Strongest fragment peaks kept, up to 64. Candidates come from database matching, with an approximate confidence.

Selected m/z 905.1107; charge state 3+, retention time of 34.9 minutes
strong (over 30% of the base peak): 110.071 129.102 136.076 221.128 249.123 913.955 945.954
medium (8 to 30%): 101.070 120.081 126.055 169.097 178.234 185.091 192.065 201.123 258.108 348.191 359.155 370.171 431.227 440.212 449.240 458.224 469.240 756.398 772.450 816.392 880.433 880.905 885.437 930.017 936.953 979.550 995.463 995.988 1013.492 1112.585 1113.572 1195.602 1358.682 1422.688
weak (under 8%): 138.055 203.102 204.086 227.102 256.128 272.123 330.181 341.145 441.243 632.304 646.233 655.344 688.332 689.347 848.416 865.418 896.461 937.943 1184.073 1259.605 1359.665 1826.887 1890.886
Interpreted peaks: [(221.128, "a2"), (249.123, "b2"), (945.954, "y16(2+)"), (913.955, "y16-CH4SO(2+)"), (136.076, "Imm-Y"), (110.071, "Imm-H"), (370.171, "int(PGSQ)"), (469.240, "int(PGSQV)"), (1013.492, "y8"), (348.191, "b3"), (201.123, "int(VT)"), (120.081, "Imm-F"), (885.437, "y7"), (1112.585, "y9"), (1422.688, "y11"), (359.155, "int(QET)"), (756.398, "y6"), (936.953, "y16-H2O(2+)"), (431.227, "b4-H2O"), (258.108, "int(QE)"), (816.392, "y13-H2O(2+)"), (458.224, "int(VQET)"), (1195.602, "y10-CH4SO"), (185.091, "int(TT-H2O)"), (449.240, "b4"), (101.070, "Imm-Q"), (1259.605, "y10"), (1890.886, "y16"), (341.145, "int(QET-H2O)"), (655.344, "y5"), (632.304, "int(PGSQVY)"), (330.181, "b3-H2O"), (203.102, "int(TT)")]
First choice: TFVTTSSVPGSQVYM(+15.99)VQETRTHEI, high
Modified residues: oxidation on M15 | Elemental formula: C117H185N31O41S | Calculated monoisotopic mass: 2712.3065 Da | Intensity explained: 69% | Bond coverage: 11 of 23 | Order not fixed by the main ion series: T1-F2, T5-V8, P9-V13, R20-I24

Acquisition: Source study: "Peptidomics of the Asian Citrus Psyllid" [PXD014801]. The origin of the sample is Diaphorina citri. Enzyme: none (no digestion step). The mass spectrometer used for acquisition was Orbitrap Fusion Lumos.